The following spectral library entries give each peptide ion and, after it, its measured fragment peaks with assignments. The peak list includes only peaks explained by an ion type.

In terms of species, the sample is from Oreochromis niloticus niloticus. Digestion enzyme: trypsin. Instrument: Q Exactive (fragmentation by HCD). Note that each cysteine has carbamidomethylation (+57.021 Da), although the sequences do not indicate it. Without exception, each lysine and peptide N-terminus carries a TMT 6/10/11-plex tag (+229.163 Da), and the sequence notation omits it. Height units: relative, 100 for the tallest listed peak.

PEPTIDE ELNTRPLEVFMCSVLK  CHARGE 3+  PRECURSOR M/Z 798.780
	102.055 | 9 "immonium E"
	104.053 | 11 "immonium M"
	120.081 | 59 "immonium F"
	133.043 | 7 "immonium C(cam)"
	230.170 | 100 "tag ion"
	331.217 | 5 "a1"
	340.187 | 8 "internal-PLE"
	358.265 | 5 "y1-H2O"
	359.212 | 12 "b1"
	376.275 | 61 "y1"
	422.249 | 8 "b5²⁺"
	462.262 | 7 "b6-NH3²⁺"
	489.359 | 32 "y2"
	588.426 | 7 "y3"
	591.836 | 13 "b8²⁺"
	641.372 | 6 "b9²⁺"
	675.460 | 11 "y4"
	714.907 | 9 "b10²⁺"
	780.426 | 7 "b11²⁺"
	826.462 | 9 "b5-NH3"
	835.493 | 10 "y5"
	860.440 | 11 "b12²⁺"
	903.958 | 9 "b13²⁺"
	953.489 | 5 "b14²⁺"
	966.532 | 7 "y6"
	1113.597 | 5 "y7"
Probability correct: 99%